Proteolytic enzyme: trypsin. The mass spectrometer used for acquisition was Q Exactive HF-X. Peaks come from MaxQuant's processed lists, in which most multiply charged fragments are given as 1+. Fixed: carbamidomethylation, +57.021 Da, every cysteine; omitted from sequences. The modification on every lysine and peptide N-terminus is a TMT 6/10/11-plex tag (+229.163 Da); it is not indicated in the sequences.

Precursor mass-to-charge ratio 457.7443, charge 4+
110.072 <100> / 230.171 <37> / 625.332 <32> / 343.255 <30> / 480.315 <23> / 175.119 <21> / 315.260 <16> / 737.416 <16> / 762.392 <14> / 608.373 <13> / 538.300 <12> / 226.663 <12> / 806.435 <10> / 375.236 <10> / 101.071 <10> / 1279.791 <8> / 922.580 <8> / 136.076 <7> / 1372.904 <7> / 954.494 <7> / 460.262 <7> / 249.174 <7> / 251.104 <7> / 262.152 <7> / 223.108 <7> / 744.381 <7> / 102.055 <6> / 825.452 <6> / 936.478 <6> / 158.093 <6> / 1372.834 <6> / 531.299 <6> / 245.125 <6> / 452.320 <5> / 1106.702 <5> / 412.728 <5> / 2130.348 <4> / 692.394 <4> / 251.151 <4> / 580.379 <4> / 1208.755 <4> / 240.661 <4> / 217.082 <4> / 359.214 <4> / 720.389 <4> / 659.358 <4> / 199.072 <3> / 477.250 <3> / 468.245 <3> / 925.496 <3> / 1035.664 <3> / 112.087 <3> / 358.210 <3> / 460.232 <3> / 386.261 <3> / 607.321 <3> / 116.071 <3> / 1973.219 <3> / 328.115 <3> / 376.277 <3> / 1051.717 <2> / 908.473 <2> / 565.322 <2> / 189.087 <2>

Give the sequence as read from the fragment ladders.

Given a precursor m/z of 457.7443 and a charge of 4+, the neutral mass equals 1826.948 Da.

Take water plus a proton (19.018) as the start and read the y series from the C-terminus:
y1 175.119: +156.101 = R
y2 262.152: +87.033 = S
y3 375.236: +113.084 = L/I
y4 538.300: +163.064 = Y
y5 625.332: +87.032 = S
y6 762.392: +137.060 = H
From the last y ion to the intact peptide (MH+): 1065.56 = a stretch that the mass alone does not identify

Start at 1.007 (a proton) and follow the b series from the N-terminus:
b1 343.255: +342.248 = L/I with the terminal +229.16
b2 480.315: +137.060 = H
b3 608.373: +128.058 = Q
b4 737.416: +129.043 = E

b 737.416 plus y 762.392 differs from the neutral mass plus two protons by 329.15 = a stretch that the mass alone does not identify

The steps fix LHQE{329.15}HSYLSR, where a mass stands for residues that they leave open. Mass does not tell L from I, so L stands for either.

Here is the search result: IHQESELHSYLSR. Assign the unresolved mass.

SEL weighs 329.159, for the gap of 329.15.
The whole peptide comes to 1826.948 Da, against 1826.948 measured.

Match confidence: 99%
Matched peaks:
immonium Q	101.071
immonium E	102.055
immonium H	110.072
immonium R-NH3	112.087
immonium Y	136.076
y1-NH3	158.093
y1	175.119
int. ES-CO	189.087
int. ES-H2O	199.072
int. ES	217.082
int. SY-CO	223.108
whole tag	230.171
b2²⁺	240.661
y2-NH3	245.125
int. SY	251.104
int. LH	251.151
y2	262.152
a1	315.260
b1	343.255
y3-NH3	358.210
y3	375.236
b5²⁺	412.728
a2	452.320
b6-H2O²⁺	468.245
b6²⁺	477.250
b2	480.315
y4	538.300
a3	580.379
y5-H2O	607.321
b3	608.373
y5	625.332
b4-NH3	720.389
b4	737.416
y6-H2O	744.381
y6	762.392
b5-H2O	806.435